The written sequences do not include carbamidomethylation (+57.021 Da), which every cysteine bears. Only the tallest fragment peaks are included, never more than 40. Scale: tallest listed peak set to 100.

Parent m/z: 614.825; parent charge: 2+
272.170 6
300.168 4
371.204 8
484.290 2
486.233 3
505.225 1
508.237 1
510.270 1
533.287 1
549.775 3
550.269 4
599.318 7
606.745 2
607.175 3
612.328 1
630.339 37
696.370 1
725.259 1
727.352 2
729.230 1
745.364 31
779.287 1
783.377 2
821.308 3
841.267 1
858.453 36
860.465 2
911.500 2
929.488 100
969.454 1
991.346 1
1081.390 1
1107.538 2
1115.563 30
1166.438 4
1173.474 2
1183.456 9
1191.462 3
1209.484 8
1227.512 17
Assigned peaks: a2 (272.170) | b2 (300.168) | b3 (371.204) | b4 (484.290) | int. WALD (486.233) | y5 (533.287) | y10-NH3²⁺ (549.775) | b5 (599.318) | y6-H2O (612.328) | y6 (630.339) | b6 (696.370) | y7-H2O (727.352) | y7 (745.364) | y8 (858.453) | y9 (929.488) | y10 (1115.563)
Likeliest peptide: IWALDPIDGTK
Match confidence: firm, 99%
Modifications: none
Elemental formula: C57H89N13O17
Cleavages seen: 6 of 10
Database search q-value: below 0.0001
Protein: 3'(2'),5'-bisphosphate nucleotidase (PDIGIT_LOCUS3523, A0A9W4U6U9)
Residues: 196-206
Taxon: Periconia digitata
Residues whose order the peaks leave open: I7-K11

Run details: The sample comes from Periconia digitata. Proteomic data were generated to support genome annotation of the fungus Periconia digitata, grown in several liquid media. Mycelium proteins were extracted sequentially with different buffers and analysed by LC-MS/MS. The sample: strain: Y3 (CNCM I-4278); material: mycelium. The sample was digested using trypsin. For these measurements the instrument was timsTOF Pro.